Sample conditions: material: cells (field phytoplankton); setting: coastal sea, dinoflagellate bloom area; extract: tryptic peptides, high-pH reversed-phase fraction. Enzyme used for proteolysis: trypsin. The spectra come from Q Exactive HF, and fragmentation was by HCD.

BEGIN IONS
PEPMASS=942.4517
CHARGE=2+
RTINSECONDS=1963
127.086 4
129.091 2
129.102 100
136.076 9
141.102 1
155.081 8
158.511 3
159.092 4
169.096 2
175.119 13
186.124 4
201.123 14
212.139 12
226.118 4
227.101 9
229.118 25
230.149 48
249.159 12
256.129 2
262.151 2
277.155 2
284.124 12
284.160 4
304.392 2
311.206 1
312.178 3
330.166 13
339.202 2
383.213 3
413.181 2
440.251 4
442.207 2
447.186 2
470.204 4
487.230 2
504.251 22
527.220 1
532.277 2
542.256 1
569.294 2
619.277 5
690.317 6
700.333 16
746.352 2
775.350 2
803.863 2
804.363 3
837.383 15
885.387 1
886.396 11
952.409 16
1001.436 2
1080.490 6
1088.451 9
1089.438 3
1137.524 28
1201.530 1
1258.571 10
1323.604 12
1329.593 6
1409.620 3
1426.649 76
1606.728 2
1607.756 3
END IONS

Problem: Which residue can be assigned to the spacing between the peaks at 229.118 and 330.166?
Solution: The gap amounts to 101.048; the matching residue is threonine (T) at residue mass 101.048.

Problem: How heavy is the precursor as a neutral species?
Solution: The expression (m/z − 1.00728) × 2 evaluates to 1882.889 Da.

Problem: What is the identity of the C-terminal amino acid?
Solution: Arginine, symbol R.

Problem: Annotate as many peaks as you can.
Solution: y1 +R (175.12), y2 +H (312.18), y3 +A (383.21), y4 +W (569.29), y5 +M (700.33), y7 +AD (886.40), y8 +D (1001.44), y9 +S (1088.45), y10 +L (1201.53), y11 +G (1258.57), y12 +A (1329.59), y13 +P (1426.65), b2 +DL (229.12), b3 +T (330.17), y13-NH3 (1409.62), b4-H2O (440.25), a2 (201.12), int PAG (226.12), int PAGL (339.20), W immonium (159.09)

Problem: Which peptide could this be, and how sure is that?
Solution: DLTKPAGLSDADMWAHR (probable, 90%)
Probable second peptide in the scan: LYGPEWGKDFADNQSR, 2+, precursor 941.94. Ions: y2 (262.15), b2 (277.16), y4 (504.25), y5 (619.28), y6 (690.32), b6 (746.35), y7 (837.38), y8 (952.41), y10 (1137.52), y11 (1323.60), y14 (1606.73)